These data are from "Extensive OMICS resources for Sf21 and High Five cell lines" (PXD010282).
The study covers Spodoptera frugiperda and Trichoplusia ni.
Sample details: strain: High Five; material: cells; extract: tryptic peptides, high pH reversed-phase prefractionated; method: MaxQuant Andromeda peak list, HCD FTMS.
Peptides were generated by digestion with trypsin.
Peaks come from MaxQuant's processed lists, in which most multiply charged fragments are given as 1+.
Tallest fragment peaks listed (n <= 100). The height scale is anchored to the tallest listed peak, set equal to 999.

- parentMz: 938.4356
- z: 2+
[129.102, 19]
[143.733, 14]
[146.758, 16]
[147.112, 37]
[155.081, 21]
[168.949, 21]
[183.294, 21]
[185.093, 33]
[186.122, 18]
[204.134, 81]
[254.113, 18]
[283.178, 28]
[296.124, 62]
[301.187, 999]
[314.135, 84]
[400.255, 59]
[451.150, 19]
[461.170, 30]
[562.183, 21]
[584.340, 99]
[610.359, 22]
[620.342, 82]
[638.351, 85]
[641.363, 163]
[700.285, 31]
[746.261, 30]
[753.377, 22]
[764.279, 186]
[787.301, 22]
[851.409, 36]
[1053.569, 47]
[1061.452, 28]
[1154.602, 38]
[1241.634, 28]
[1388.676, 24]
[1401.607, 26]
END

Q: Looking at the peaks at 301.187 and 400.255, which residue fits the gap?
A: Gap: 99.068 | Match: valine (V) | Residue mass: 99.068

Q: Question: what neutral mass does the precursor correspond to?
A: Taking the proton mass 1.00728 off the m/z and then multiplying by 2 gives 1874.857 Da.

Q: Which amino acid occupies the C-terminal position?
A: That is lysine (K).

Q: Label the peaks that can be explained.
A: y1-H2O 129.10, y1 147.11, int(GP) 155.08, int(SP) 185.09, y2-H2O 186.12, y2 204.13, b3-H2O 254.11, y3-H2O 283.18, int(PSE-H2O) 296.12, y3 301.19, int(PSE) 314.14, y4 400.26, int(SEM[Oxidation]S) 451.15, int(PSEM[Oxidation]) 461.17, y6 584.34, y7 641.36, y17++ 851.41, y11 1053.57, y12 1154.60, y13 1241.63, y14 1388.68

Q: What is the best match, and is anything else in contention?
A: {"SSPSEM[Oxidation]STDPSLGPSVPGK": 0.99}